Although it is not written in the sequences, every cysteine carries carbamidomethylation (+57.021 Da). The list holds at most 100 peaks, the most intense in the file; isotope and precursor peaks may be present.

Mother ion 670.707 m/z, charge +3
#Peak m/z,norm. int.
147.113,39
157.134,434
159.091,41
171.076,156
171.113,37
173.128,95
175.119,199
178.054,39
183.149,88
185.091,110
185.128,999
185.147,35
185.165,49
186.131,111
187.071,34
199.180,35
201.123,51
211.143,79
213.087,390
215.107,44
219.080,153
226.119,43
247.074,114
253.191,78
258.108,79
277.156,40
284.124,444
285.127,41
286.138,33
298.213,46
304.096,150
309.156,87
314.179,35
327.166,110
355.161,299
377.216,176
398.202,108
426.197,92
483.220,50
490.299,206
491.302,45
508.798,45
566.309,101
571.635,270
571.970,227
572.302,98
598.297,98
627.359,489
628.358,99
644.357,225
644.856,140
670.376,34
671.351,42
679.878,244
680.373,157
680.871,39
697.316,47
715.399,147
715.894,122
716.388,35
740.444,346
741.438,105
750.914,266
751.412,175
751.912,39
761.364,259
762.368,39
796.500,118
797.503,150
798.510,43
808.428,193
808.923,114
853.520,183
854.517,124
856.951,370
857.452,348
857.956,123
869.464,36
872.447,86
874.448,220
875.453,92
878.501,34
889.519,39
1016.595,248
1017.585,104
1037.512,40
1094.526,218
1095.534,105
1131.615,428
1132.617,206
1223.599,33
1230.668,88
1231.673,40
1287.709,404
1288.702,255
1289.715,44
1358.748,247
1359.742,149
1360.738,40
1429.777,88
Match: IALPDAAAGVDYLLHLTTR, high
Formula: C91H148N24O27
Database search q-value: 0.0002
Matched peaks:
- b2, 185.128
- y5, 627.359
- int PDA, 284.124
- a2, 157.134
- y9, 1131.615
- y11, 1287.709
- int PD, 213.087
- y16 2+, 856.951
- y16 2+ 13C, 857.452
- y6, 740.444
- int PDAA, 355.161
- y16 3+, 571.635
- y14 2+, 750.914
- y11 13C, 1288.702
- y8, 1016.595
- y12, 1358.748
- y12 2+, 679.878
- y16 3+ 13C, 571.970
- y11 2+, 644.357
- y9 13C, 1132.617
- y4, 490.299
- y1, 175.119
- y15 2+, 808.428
- y7, 853.520
- y3, 377.216
- y14 2+ 13C, 751.412
- y12 2+ 13C, 680.373
- y12 13C, 1359.742
- y13 2+, 715.399
- y11 2+ 13C, 644.856
- y7 13C, 854.517
- y16 2+ 13C2, 857.956
- y15 2+ 13C, 808.923
- b2 13C, 186.131
- int PD-CO, 185.091
- y9 2+, 566.309
- y5 13C, 628.358
- y16 3+ 13C2, 572.302
- int PDAAA, 426.197
- int LP-CO, 183.149
- y13, 1429.777
- y10, 1230.668
- int LP, 211.143
- int DAA, 258.108
- int PDAAAG, 483.220
- b3, 298.213
- y8 2+, 508.798
- y4 13C, 491.302
- y11 13C2, 1289.715
- int PDA 13C, 285.127
- y10 13C, 1231.673
- int YL, 277.156
- y12 13C2, 1360.738
- y12 2+ 13C2, 680.871
- y14 2+ 13C2, 751.912
- y5 2+, 314.179
- int DA, 187.071

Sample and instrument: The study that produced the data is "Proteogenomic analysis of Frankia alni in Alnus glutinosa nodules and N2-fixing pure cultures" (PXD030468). Organism(s): Frankia alni. Recorded for this sample: strain: ACN14a. The digesting enzyme was trypsin. Note that the instrument was Q Exactive HF.